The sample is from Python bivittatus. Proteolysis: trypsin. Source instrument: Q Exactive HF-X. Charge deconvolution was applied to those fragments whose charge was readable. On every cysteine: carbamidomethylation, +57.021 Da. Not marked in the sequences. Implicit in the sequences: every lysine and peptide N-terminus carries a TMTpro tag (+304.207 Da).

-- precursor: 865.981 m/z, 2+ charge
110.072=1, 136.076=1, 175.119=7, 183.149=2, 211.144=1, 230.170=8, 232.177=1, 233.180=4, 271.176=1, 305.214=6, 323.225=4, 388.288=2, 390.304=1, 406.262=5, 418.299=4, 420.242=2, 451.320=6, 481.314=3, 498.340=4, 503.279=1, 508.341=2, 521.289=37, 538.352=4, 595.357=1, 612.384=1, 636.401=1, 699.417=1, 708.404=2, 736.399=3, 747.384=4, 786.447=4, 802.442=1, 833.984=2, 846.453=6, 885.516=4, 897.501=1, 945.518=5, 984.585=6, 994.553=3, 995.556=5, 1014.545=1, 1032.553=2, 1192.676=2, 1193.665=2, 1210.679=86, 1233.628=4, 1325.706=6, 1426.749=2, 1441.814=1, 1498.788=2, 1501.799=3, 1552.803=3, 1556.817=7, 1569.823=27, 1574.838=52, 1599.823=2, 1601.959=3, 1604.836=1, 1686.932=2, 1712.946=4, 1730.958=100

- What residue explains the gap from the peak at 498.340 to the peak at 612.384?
  gap=114.044; residue=asparagine (N); residue mass=114.043

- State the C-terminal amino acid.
  Arginine, i.e. R.

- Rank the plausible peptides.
  TDPEVVSSNPILR - almost certain, 99%

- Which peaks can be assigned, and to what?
  175.119: y1
183.149: int(PI-CO)
211.144: int(PI)
271.176: y2-NH3
305.214: cleaved tag
406.262: b1
481.314: y4-NH3
498.340: y4
503.279: b2-H2O
521.289: b2
595.357: y5-NH3
612.384: y5
699.417: y6
747.384: b4
786.447: y7
846.453: b5
885.516: y8
945.518: b6
984.585: y9
1014.545: b7-H2O
1032.553: b7
1192.676: y11-H2O
1210.679: y11
1233.628: b9
1325.706: y12
1426.749: b11-NH3
1730.958: precursor